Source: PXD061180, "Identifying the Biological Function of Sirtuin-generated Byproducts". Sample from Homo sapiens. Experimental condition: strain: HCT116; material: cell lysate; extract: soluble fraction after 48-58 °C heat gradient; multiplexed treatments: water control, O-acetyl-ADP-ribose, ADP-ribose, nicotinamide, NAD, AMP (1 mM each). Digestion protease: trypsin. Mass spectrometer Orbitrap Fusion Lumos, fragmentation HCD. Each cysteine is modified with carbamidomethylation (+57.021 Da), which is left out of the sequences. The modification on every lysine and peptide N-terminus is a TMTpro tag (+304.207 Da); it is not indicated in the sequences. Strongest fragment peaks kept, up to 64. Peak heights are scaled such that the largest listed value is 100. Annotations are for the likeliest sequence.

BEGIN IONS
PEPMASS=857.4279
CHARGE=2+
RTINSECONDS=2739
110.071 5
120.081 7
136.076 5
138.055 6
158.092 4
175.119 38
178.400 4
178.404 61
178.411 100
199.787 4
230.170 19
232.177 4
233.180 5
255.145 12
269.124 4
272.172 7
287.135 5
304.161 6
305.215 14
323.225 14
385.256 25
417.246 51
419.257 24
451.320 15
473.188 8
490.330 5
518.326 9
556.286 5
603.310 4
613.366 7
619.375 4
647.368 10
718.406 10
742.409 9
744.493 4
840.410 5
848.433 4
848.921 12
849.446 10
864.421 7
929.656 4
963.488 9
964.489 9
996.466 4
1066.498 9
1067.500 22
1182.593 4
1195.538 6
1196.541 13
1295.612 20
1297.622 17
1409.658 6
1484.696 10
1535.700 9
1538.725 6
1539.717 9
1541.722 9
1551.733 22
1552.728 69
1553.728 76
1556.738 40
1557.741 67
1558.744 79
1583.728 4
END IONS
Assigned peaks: 175.119 [y1 +R], 304.161 [y2 +E], 417.246 [y3 +I], 603.310 [y5 +AD], 419.257 [b1 +N], 518.326 [b2 +V], 647.368 [b3 +E], 718.406 [b4 +A], 849.446 [b5 +M], 158.092 [y1-NH3], 287.135 [y2-NH3], 490.330 [a2], 619.375 [a3], 120.081 [F immonium], 305.215 [tag ion]
Interpretation: NVEAMN[Deamidated]FADIER
Estimated probability: 65%
Next best: other (prob. 35%)
Precursor neutral mass: 1712.841 Da